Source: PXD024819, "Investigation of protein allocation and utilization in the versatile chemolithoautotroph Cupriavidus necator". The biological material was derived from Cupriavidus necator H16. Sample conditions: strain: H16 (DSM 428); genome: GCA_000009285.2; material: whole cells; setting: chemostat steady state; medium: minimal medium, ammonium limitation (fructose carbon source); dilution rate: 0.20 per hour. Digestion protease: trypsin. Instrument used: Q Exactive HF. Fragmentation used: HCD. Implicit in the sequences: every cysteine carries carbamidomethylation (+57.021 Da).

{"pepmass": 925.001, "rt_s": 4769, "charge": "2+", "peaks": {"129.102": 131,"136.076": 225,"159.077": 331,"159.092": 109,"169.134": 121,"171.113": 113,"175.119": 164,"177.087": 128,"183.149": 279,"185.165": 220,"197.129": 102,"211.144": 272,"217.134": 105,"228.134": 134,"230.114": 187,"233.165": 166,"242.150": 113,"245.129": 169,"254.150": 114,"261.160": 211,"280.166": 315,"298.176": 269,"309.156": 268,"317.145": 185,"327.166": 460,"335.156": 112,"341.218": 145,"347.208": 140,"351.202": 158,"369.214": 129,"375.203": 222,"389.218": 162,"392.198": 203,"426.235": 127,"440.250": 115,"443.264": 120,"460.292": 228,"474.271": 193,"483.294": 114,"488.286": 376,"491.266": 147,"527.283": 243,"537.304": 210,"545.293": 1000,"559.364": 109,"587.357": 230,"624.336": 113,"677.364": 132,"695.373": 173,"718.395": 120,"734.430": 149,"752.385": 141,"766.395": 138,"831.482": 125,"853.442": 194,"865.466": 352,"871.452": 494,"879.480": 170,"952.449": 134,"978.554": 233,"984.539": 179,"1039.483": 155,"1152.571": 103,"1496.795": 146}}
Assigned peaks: y(2)-H2O+ 159.077 | y(2)+ 177.087 | internal-AGV 228.134 | y(3)-H2O+ 230.114 | a(2)+ 233.165 | b(2)+ 261.160 | internal-PLS-H2O 280.166 | internal-PLS 298.176 | internal-PTQ-H2O 309.156 | y(4)-H2O+ 317.145 | internal-PTQ 327.166 | y(4)+ 335.156 | internal-PLSA 369.214 | internal-FAGV 375.203 | b(4)+ 389.218 | internal-FML 392.198 | internal-QPLS 426.235 | internal-LPTQ 440.250 | a(5)+ 460.292 | b(5)+ 488.286 | internal-VFML 491.266 | y(6)-H2O+ 527.283 | internal-PTQPL 537.304 | y(6)+ 545.293 | a(6)+ 559.364 | b(6)+ 587.357 | internal-PTQPLS 624.336 | b(7)+ 734.430 | y(9)-H2O+ 853.442 | b(8)+ 865.466 | y(9)+ 871.452 | b(9)+ 978.554 | y(10)+ 984.539
Rank 1: LFAGVVFMLPTQPLSAGT
How sure: 99%
Formula: C87H137N19O23S
Calculated mass: 1847.9855 Da
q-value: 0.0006
Observed mass: 1847.987 Da
Peptide ends: one end was not made by the enzyme
Order not fixed by the main ion series: L1-F2, A3-G4, P10-Q12, P13-L14, S15-A16, G17-T18